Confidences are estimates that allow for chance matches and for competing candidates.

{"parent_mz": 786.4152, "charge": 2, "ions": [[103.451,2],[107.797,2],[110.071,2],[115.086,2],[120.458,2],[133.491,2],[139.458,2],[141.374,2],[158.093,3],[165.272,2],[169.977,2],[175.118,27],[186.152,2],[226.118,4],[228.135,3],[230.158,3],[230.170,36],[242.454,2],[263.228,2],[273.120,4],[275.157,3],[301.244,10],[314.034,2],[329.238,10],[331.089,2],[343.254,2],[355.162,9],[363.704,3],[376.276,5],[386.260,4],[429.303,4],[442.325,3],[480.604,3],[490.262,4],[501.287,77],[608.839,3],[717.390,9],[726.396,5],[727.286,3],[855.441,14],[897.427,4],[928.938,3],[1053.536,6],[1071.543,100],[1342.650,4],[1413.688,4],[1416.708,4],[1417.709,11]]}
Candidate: (+229.16)-VGDPQELNSIDR - 99%
Modified residues: a TMT 6/10/11-plex tag on the N-terminus; Theoretical neutral mass: 1570.8154 Da; Error: +0.3 ppm; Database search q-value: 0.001; Observed mass: 1570.816 Da; Order not fixed by the main ion series: P4-Q5, L7-N8, S9-D11
Interpreted peaks: y1 = 175.118, y4 = 490.262, y6 = 717.390, y9 = 1071.543, b1 = 329.238, b2 = 386.260, b3 = 501.287, b5 = 726.396, b6 = 855.441, y1-NH3 = 158.093, y2-NH3 = 273.120, y9-H2O = 1053.536, a1 = 301.244, int(PQ) = 226.118, int(LN) = 228.135, int(PQE) = 355.162, whole tag = 230.170

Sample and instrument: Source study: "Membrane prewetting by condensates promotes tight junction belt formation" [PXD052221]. The sample originates from Canis lupus familiaris. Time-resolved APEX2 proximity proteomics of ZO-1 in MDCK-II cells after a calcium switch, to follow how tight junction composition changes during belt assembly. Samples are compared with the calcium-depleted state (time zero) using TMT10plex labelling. The sample: strain: MDCK-II. Digestion protease: trypsin. The peptides were measured on Orbitrap Fusion Lumos.